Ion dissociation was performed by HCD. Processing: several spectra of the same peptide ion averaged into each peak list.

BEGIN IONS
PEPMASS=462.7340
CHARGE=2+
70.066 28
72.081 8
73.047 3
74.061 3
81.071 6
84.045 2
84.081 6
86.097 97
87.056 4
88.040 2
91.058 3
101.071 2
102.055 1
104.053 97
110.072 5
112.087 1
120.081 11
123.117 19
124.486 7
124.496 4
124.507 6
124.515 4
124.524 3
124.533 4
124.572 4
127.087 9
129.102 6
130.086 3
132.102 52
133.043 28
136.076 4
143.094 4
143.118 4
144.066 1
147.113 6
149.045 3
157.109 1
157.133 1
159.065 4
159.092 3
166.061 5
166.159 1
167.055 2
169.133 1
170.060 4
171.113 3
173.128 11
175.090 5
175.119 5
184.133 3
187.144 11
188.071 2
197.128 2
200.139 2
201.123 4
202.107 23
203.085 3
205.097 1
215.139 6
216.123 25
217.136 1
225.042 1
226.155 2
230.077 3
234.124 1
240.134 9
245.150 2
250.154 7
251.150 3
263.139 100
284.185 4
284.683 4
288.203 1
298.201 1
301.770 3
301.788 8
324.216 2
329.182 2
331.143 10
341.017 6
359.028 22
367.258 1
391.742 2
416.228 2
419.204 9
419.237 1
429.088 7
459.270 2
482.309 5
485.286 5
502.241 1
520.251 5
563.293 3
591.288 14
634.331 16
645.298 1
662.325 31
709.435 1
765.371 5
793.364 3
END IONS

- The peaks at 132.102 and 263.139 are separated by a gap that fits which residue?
  Gap 131.037: methionine (M), residue mass 131.040.

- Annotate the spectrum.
  74.061 imm. T, 86.097 imm. L/I, 88.040 imm. D, 104.053 imm. M, 112.087 imm. R-NH3, 120.081 imm. F, 132.102 y1, 175.090 AM-CO internal, 203.085 AM internal, 263.139 y2, 419.204 b3, 502.241 b4-H2O, 520.251 b4, 563.293 a5, 591.288 b5, 634.331 a6, 645.298 b6-NH3, 662.325 b6, 765.371 a7, 793.364 b7

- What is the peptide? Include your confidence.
  RFDTAAML (0.99)